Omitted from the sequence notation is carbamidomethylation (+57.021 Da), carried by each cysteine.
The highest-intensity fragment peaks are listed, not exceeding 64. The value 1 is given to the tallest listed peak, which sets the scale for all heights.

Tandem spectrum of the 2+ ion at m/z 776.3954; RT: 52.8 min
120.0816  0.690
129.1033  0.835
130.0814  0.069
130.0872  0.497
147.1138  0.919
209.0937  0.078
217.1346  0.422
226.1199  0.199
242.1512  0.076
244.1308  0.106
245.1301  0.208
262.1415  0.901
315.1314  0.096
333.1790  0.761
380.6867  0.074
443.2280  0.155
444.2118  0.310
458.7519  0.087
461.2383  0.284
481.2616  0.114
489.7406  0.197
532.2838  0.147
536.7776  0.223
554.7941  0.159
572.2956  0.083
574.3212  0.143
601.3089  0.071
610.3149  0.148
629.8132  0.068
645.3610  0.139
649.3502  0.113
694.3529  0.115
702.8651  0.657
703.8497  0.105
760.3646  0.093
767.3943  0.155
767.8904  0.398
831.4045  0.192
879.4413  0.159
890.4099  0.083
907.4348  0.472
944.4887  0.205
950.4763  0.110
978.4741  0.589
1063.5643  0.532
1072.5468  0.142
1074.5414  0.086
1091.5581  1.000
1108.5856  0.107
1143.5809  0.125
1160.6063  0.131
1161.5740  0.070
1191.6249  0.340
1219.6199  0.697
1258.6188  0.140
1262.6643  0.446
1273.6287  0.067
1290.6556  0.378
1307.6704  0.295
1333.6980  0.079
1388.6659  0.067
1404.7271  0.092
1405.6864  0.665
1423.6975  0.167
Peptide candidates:
#1 FPFTREEALQADK [firm]
Modifications: none | Elemental formula: C70H106N18O22 | Calculated mass: 1550.7729 Da | Precursor error: +2.2 ppm | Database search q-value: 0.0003 | Stretches of unproven order: T4-R5
Fragment ions:
120.0816  0.690 imm. F
129.1033  0.835 y1-H2O
130.0814  0.069 ?
130.0872  0.497 y1-NH3
147.1138  0.919 y1
209.0937  0.078 ?
217.1346  0.422 a2
226.1199  0.199 ?
242.1512  0.076 LQ internal
244.1308  0.106 y2-H2O
245.1301  0.208 b2
262.1415  0.901 y2
315.1314  0.096 QAD internal
333.1790  0.761 y3
380.6867  0.074 ?
443.2280  0.155 y4-H2O
444.2118  0.310 y4-NH3
458.7519  0.087 ?
461.2383  0.284 y4
481.2616  0.114 ?
489.7406  0.197 b8²⁺
532.2838  0.147 ?
536.7776  0.223 ?
554.7941  0.159 ?
572.2956  0.083 y10-NH3²⁺
574.3212  0.143 y5
601.3089  0.071 b10-H2O²⁺
610.3149  0.148 b10²⁺
629.8132  0.068 ?
645.3610  0.139 y6
649.3502  0.113 b5
694.3529  0.115 y12-NH3²⁺
702.8651  0.657 y12²⁺
703.8497  0.105 ?
760.3646  0.093 PFTREE internal
767.3943  0.155 precursor-H2O²⁺
767.8904  0.398 precursor-NH3²⁺
831.4045  0.192 ?
879.4413  0.159 a7
890.4099  0.083 b7-NH3
907.4348  0.472 b7
944.4887  0.205 ?
950.4763  0.110 a8
978.4741  0.589 b8
1063.5643  0.532 a9
1072.5468  0.142 ?
1074.5414  0.086 b9-NH3
1091.5581  1.000 b9
1108.5856  0.107 ?
1143.5809  0.125 y10-NH3
1160.6063  0.131 y10
1161.5740  0.070 ?
1191.6249  0.340 a10
1219.6199  0.697 b10
1258.6188  0.140 ?
1262.6643  0.446 a11
1273.6287  0.067 b11-NH3
1290.6556  0.378 b11
1307.6704  0.295 y11
1333.6980  0.079 ?
1388.6659  0.067 b12-NH3
1404.7271  0.092 y12
1405.6864  0.665 b12
1423.6975  0.167 ?

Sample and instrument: Protein cleavage by trypsin. Instrument and fragmentation method: Orbitrap Exploris 480, HCD.